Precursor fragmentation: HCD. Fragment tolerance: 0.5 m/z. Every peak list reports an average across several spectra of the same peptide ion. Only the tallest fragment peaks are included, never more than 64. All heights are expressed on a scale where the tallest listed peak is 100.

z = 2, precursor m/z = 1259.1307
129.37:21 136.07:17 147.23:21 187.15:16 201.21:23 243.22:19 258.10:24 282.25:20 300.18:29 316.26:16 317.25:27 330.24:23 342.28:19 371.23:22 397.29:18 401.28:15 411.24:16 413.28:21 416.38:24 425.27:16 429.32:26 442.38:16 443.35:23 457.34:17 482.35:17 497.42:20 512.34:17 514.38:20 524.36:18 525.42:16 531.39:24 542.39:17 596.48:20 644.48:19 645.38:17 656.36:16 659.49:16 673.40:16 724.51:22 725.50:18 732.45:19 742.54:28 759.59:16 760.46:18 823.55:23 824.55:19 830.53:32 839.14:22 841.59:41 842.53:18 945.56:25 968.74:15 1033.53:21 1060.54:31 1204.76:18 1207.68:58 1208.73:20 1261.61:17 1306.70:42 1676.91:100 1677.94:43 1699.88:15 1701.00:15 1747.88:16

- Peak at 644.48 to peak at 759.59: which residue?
  They sit 115.11 apart, and that matches aspartate (D) (residue mass 115.03).

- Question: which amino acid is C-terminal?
  The residue is lysine (K).

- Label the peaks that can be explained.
  y1 +K 147.23
y3 +AV 317.25
y4 +V 416.38
y5 +D 531.39
y6 +I 644.48
y7 +D 759.59
y8 +A 830.53
y9 +D 945.56
y10 +D 1060.54
y11 +F 1207.68
y12 +V 1306.70
y15 +PC(cam)I 1676.91
y15^2 839.14
y16 +A 1747.88
b2 +VS 187.15
b3 +L 300.18
b4 +E 429.32
b5 +L 542.39
b7 +GG 656.36
b9 +NA 841.59
b3-H2O 282.25
b4-H2O 411.24
b5-H2O 524.36
b9-H2O 823.55
a4 401.28
a5 or y5-NH3 514.38
a8 or y7-NH3 742.54
b9 M+1 842.53
y11 M+1 1208.73
y15 M+1 1677.94

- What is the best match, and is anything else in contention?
  VSLELGGNAPC(cam)IVFDDADIDVAVK (0.99)

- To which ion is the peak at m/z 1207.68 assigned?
  m/z: 1207.68 | Ion: y11 | Description: the last 11 residues (FDDADIDVAVK), charge 1+

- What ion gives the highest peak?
  The signal at m/z 1676.91 is annotated y15: the last 15 residues (PCIVFDDADIDVAVK), charge 1+.

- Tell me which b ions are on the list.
  b2, b3, b4, b5, b7 and b9.